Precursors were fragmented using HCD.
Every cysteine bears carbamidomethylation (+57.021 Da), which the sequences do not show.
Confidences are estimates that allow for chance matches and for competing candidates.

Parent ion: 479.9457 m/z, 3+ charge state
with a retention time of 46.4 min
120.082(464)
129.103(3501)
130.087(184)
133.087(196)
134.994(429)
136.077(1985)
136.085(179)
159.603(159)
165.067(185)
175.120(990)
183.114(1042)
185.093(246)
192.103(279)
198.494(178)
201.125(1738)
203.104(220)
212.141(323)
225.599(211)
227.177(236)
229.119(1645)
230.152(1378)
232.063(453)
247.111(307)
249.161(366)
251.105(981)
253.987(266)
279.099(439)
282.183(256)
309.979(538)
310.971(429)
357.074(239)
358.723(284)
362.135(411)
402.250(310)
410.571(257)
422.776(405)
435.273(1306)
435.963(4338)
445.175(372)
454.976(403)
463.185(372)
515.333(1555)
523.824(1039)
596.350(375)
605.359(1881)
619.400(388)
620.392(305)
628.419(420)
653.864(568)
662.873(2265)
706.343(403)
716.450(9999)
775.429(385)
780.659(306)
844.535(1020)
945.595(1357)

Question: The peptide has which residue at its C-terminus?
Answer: Arginine, R.

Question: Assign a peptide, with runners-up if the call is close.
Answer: IDYTTKPAIIFR
Assignment confidence: very high

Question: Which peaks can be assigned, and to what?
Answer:
y1: 175.120
y3: 435.273
y5: 619.400
y6: 716.450
y6^2: 358.723
y7: 844.535
y7^2: 422.776
y8: 945.595
y9^2: 523.824
y10^2: 605.359
y11^2: 662.873
b2: 229.119
y10-18^2: 596.350
y11-18^2: 653.864
a2: 201.125
internal TT-18: 185.093
internal TT: 203.104
internal TK-18: 212.141
internal II: 227.177
internal TK: 230.152
internal DY-28: 251.105
internal DY: 279.099
internal PAI: 282.183
imm(F): 120.082
imm(Y): 136.077

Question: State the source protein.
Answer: Host cell factor 1 (HCFC1, P51610), residues 1971 to 1982.

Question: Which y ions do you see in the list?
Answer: y1, y3, y5, y6, y7, y8, y9, y10 and y11.